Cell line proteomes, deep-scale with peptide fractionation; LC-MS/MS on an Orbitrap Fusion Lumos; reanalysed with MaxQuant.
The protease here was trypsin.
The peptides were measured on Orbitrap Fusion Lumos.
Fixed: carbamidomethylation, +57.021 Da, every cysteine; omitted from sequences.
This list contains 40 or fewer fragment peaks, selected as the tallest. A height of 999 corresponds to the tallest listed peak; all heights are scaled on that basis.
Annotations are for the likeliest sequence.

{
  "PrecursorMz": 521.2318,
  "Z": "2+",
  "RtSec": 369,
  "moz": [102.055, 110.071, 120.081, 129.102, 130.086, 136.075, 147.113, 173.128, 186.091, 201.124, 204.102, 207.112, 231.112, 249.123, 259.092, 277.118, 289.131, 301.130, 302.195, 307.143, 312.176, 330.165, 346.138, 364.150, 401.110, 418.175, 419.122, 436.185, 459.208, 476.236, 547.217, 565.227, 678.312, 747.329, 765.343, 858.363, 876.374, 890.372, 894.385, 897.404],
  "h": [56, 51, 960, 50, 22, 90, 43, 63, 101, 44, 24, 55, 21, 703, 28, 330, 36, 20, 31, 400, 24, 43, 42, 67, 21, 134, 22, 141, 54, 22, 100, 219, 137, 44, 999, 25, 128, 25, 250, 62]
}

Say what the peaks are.
- 147.113: y1
- 307.143: y2
- 436.185: y3
- 565.227: y4
- 678.312: y5
- 765.343: y6
- 894.385: y7
- 277.118: b2
- 364.150: b3
- 129.102: y1-H2O
- 130.086: y1-NH3
- 289.131: y2-H2O
- 418.175: y3-H2O
- 547.217: y4-H2O
- 747.329: y6-H2O
- 876.374: y7-H2O
- 346.138: b3-H2O
- 249.123: a2
- 173.128: int SL-CO
- 201.124: int SL
- 259.092: int EE
- 330.165: int ESL
- 401.110: int EEC-H2O
- 419.122: int EEC
- 459.208: int ESLE
- 102.055: immonium E
- 120.081: immonium F

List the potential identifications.
FESLEECK
Confidence: firm
Could also be: none